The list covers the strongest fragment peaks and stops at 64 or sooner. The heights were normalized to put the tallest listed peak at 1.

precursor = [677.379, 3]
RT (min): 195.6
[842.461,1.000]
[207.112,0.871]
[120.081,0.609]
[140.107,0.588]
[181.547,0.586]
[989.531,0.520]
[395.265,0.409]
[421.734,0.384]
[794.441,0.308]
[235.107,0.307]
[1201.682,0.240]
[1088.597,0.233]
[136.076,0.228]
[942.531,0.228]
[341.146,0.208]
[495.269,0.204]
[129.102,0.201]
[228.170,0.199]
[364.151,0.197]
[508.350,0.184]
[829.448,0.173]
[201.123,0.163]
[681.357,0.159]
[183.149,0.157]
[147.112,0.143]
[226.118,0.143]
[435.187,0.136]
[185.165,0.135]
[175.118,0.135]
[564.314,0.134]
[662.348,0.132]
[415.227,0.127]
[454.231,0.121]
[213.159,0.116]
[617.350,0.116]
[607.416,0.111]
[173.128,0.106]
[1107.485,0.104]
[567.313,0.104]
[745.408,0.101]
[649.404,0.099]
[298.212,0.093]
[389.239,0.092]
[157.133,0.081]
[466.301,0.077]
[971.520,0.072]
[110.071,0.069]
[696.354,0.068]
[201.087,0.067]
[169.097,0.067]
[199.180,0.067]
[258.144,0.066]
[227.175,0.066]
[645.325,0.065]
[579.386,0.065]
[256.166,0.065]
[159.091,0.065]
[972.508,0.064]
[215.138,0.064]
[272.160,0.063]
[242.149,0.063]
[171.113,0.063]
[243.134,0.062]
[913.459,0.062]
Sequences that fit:
1. SFEAPIK[Propionyl]LVFPQDLLEK - 90%
Share of listed intensity explained: 69% | Backbone bonds with an ion: 12 of 16 | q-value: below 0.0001 | Protein: Signal peptide peptidase (HM13, Q8TCT9) | Measured neutral mass: 2029.115 Da
Explained peaks: y7 (842.461), a2 (207.112), Imm-F (120.081), y8 (989.531), PIK[Propionyl] internal (395.265), y7++ (421.734), b2 (235.107), y10 (1201.682), y9 (1088.597), b8 (942.531), PQD internal (341.146), y8++ (495.269), y1-H2O (129.102), b3 (364.151), PIK[Propionyl]L internal (508.350), b7 (829.448), y1 (147.112), PQ internal (226.118), b4 (435.187), LV-CO internal (185.165), b7++ (415.227), PQDL internal (454.231), LV internal (213.159), y5 (617.350), PIK[Propionyl]LV internal (607.416), PQDLL internal (567.313), y6 (745.408), IK[Propionyl] internal (298.212), y3 (389.239), APIK[Propionyl] internal (466.301), y8-H2O (971.520), PQDLLE internal (696.354), EA internal (201.087), AP internal (169.097), LL-CO internal (199.180), y2-H2O (258.144), LL internal (227.175), b6 (645.325), y8-NH3 (972.508), LE-CO internal (215.138), LE internal (243.134)

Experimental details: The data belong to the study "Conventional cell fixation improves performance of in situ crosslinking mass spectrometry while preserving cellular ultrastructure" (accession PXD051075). The study's record names Escherichia coli and Homo sapiens. The digest was prepared with trypsin. Data were collected with HCD fragmentation on Orbitrap Eclipse.